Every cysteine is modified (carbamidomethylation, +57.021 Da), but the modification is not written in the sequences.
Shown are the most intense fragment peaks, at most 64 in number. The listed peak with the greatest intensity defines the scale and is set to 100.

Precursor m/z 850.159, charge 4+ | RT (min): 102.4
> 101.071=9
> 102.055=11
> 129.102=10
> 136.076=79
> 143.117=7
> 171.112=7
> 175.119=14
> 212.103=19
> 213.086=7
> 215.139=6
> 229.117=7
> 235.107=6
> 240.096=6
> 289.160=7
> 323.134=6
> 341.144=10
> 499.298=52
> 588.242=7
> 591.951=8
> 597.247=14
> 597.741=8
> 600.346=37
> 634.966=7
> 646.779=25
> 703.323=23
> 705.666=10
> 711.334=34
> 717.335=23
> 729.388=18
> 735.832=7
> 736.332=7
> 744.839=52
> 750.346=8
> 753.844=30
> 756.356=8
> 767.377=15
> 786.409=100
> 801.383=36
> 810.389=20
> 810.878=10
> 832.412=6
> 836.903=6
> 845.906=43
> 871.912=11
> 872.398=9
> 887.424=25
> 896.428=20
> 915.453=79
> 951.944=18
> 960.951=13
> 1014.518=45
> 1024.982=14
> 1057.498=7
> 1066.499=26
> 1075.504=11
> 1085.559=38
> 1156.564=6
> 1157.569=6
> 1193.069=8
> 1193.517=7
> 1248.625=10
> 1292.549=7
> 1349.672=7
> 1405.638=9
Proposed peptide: EIVHCCHEQVLTLATEQTYAVEGETPINR [99%]
Explained intensity: 80%
Bonds covered: 19 of 28
From protein: Popeye domain-containing protein 2 (Popdc2, Q9ES82)
Position in protein: 128-156
Order not fixed by the main ion series: E1-Q9, P26-I27
Fragment annotation:
m/z 101.07: Q immonium
m/z 102.06: a1
m/z 136.08: Y immonium
m/z 143.12: internal AV-CO
m/z 171.11: internal AV
m/z 175.12: y1
m/z 215.14: a2
m/z 229.12: internal VE
m/z 235.11: internal YA
m/z 289.16: y2
m/z 499.30: y4
m/z 588.24: b9-H2O²⁺
m/z 597.25: b9²⁺
m/z 600.35: y5
m/z 646.78: b10²⁺
m/z 703.32: b11²⁺
m/z 717.34: b18³⁺
m/z 729.39: y6
m/z 744.84: b12-H2O²⁺
m/z 753.84: b12²⁺
m/z 786.41: y7
m/z 801.38: b13-H2O²⁺
m/z 810.39: b13²⁺
m/z 836.90: b14-H2O²⁺
m/z 845.91: b14²⁺
m/z 887.42: b15-H2O²⁺
m/z 896.43: b15²⁺
m/z 915.45: y8
m/z 951.94: b16-H2O²⁺
m/z 960.95: b16²⁺
m/z 1014.52: y9
m/z 1024.98: b17²⁺
m/z 1066.50: b18-H2O²⁺
m/z 1075.50: b18²⁺
m/z 1085.56: y10
m/z 1248.63: y11
m/z 1292.55: b10
m/z 1349.67: y12
m/z 1405.64: b11

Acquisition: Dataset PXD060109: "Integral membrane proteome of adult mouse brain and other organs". Biological source: Mus musculus. Sample conditions: genotype: wild type; material: heart; extract: integral membrane fraction (carbonate-extracted); time: adult. Protein cleavage by trypsin.